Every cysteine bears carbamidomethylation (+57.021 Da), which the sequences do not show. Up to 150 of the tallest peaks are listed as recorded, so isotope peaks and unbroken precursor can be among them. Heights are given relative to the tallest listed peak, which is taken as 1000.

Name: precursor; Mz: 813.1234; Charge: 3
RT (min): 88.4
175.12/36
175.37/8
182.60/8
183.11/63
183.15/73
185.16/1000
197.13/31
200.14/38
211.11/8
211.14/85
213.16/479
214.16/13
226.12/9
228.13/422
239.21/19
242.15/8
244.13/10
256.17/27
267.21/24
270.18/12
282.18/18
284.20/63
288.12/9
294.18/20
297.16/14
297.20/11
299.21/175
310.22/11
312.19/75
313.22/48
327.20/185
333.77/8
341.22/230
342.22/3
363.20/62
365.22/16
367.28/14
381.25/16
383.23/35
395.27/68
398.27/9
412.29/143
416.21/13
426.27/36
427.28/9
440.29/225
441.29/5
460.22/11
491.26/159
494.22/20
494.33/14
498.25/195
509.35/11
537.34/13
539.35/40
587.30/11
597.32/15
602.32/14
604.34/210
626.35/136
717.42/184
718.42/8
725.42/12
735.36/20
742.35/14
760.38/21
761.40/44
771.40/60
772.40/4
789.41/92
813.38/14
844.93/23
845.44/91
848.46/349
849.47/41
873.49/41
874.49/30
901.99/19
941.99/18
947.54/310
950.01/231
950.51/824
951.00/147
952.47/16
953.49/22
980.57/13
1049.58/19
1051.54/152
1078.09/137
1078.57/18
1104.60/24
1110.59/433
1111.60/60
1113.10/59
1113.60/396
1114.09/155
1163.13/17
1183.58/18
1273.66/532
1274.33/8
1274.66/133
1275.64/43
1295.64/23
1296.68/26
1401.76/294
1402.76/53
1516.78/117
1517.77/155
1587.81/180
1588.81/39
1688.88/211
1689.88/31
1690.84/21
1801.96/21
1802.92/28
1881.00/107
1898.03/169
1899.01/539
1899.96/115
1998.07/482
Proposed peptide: LVAGVVPLTADKYYVMLIQSTR (99%)
Elemental formula: C112H185N27O31S
Theoretical neutral mass: 2436.3451 Da
Share of listed intensity explained: 70%
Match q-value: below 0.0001
From protein: Nudix hydrolase domain-containing protein (SMACR_02487, A0A8S8ZLI0)
Measured neutral mass: 2436.348 Da
Stretches of unproven order: L1-V2, S20-T21
Identified fragments: 175.12 y1, 183.15 internal PL-CO, 185.16 a2, 197.13 internal VP, 211.14 internal PL, 213.16 b2, 214.16 b2 13C, 228.13 internal VAG, 242.15 internal IQ, 244.13 internal DK, 256.17 internal GVV, 284.20 b3, 294.18 internal PLT-H2O, 310.22 internal VPL, 312.19 internal PLT, 313.22 a4, 327.20 internal VAGV, 341.22 b4, 342.22 b4 13C, 363.20 y3, 383.23 internal PLTA, 412.29 a5, 416.21 internal TADK, 440.29 b5, 441.29 b5 13C, 491.26 y4, 498.25 internal PLTAD, 539.35 b6, 604.34 y5, 626.35 internal PLTADK, 717.42 y6, 844.93 y14^2+, 848.46 y7, 849.47 y7 13C, 947.54 y8, 950.01 y16^2+, 1104.60 y20-NH3^2+, 1110.59 y9, 1111.60 y9 13C, 1113.10 y20^2+, 1273.66 y10, 1274.66 y10 13C, 1401.76 y11, 1402.76 y11 13C, 1516.78 y12, 1587.81 y13, 1588.81 y13 13C, 1688.88 y14, 1689.88 y14 13C, 1801.96 y15, 1881.00 y16-H2O, 1899.01 y16, 1998.07 y17

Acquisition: Sample from Sordaria macrospora. Conditions of this sample: strain: R19027 (wild type); genotype: wild type; genome: PRJNA391581; material: mycelium; time: 7 days; medium: BMM liquid medium; method: trypsin digestion, pH 8. The protease here was trypsin.